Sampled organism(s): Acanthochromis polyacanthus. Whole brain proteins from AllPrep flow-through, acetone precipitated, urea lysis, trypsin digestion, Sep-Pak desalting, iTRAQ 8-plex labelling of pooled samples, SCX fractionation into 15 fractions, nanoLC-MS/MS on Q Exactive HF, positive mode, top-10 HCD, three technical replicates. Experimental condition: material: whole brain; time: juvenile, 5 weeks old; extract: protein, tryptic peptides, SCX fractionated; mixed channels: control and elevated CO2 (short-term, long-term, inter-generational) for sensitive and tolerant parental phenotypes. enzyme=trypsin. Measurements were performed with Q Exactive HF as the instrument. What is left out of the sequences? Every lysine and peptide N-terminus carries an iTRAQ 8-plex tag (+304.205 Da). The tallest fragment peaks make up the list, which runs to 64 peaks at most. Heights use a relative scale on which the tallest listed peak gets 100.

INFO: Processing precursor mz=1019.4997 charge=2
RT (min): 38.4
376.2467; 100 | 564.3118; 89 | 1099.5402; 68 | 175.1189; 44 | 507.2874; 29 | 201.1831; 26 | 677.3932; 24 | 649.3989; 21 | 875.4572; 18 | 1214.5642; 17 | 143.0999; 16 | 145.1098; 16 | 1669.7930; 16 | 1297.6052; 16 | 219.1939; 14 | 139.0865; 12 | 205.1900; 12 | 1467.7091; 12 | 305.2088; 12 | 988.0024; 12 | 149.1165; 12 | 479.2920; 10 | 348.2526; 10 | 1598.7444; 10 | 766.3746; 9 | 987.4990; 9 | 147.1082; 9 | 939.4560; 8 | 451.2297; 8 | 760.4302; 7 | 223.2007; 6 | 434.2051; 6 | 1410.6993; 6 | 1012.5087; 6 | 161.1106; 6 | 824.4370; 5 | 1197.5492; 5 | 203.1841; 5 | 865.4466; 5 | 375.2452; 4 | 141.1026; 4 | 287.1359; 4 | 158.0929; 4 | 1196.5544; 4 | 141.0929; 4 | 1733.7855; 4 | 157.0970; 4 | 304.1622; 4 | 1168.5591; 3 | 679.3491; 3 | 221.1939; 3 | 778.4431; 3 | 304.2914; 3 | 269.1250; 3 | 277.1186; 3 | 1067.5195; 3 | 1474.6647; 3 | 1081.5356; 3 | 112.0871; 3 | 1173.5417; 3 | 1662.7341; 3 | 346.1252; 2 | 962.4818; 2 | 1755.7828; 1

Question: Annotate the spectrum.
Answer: 175.1189: y1 +R, 304.1622: y2 +E, 451.2297: y3 +F, 679.3491: y5 +DI, 766.3746: y6 +S, 865.4466: y7 +V, 1012.5087: y8 +F, 1099.5402: y9 +S, 1214.5642: y10 +N(+0.98), 1662.7341: y14, 376.2467: b1 +A, 507.2874: b2 +M, 564.3118: b3 +G, 677.3932: b4 +I, 824.4370: b5 +M(+15.99), 939.4560: b6 +N(+0.98), 1173.5417: b8 +SF, 1474.6647: b11 +VSD, 158.0929: y1-NH3, 287.1359: y2-NH3, 434.2051: y3-NH3, 1081.5356: y9-H2O, 1196.5544: y10-H2O, 1197.5492: y10-NH3, 1297.6052: y11-CH4SO, 1467.7091: y13-CH4SO, 1598.7444: y14-CH4SO, 760.4302: b5-CH4SO, 875.4572: b6-CH4SO, 348.2526: a1, 479.2920: a2, 649.3989: a4, 987.4990: precursor-CH4SO^2, 277.1186: int(FE), 112.0871: immonium R-NH3, 988.0024: precursor-CH4SO^2 M+1

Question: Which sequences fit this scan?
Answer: AMGIM(+15.99)N(+0.98)SFVSDIFER (confidence 99%)

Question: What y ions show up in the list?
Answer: y1, y2, y3, y5, y6, y7, y8, y9, y10 and y14.

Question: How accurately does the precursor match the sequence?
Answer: Error -0.3 ppm vs. calculated m/z 1019.5000.

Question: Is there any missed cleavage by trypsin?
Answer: None were missed.